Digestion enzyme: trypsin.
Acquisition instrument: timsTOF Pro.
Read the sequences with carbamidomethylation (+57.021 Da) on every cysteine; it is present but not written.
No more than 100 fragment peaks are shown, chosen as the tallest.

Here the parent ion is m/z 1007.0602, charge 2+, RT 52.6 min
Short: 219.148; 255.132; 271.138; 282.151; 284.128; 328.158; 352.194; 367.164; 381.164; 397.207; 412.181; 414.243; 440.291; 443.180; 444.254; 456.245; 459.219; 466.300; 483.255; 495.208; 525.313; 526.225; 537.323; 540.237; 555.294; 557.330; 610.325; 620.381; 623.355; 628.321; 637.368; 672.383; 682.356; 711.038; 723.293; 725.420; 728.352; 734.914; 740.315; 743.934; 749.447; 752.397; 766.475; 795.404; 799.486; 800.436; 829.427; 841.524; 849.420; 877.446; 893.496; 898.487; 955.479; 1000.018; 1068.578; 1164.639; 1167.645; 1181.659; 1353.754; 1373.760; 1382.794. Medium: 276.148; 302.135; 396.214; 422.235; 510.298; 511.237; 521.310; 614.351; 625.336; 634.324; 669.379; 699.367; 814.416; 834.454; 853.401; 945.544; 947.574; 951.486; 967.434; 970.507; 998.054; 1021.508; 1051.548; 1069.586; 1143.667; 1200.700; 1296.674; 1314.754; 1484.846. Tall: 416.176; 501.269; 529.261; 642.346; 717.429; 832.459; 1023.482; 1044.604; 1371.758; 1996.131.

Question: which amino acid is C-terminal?
K (lysine).

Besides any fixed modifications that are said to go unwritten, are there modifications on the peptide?
No, none to report.

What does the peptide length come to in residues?
Its length is 19 residues.

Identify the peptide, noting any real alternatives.
DSVNIIGNGVVIDPVVFQK
Estimated confidence: 99%

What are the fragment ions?
- NGV internal, 271.138
- b3-H2O, 284.128
- b3, 302.135
- b4, 416.176
- y3, 422.235
- a5, 501.269
- y4, 521.310
- b5, 529.261
- a6, 614.351
- y5, 620.381
- b6, 642.346
- b7, 699.367
- y6, 717.429
- b8-H2O, 795.404
- y7, 832.459
- b9-NH3, 853.401
- y8, 945.544
- b10-H2O, 951.486
- prec-H2O(2+), 998.054
- y9, 1044.604
- b11-NH3, 1051.548
- b11, 1068.578
- y10, 1143.667
- b12-NH3, 1164.639
- b12, 1181.659
- y11, 1200.700
- b13, 1296.674
- y12, 1314.754
- y13-H2O, 1353.754
- y13, 1371.758
- y14, 1484.846

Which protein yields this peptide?
Adenylosuccinate synthetase (purA, A5FHR3), residues 63 to 81.

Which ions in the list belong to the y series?
y3, y4, y5, y6, y7, y8, y9, y10, y11, y12, y13 and y14.

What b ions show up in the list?
b3, b4, b5, b6, b7, b11, b12 and b13.

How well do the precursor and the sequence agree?
Computed m/z 1007.0544, giving +5.8 ppm error.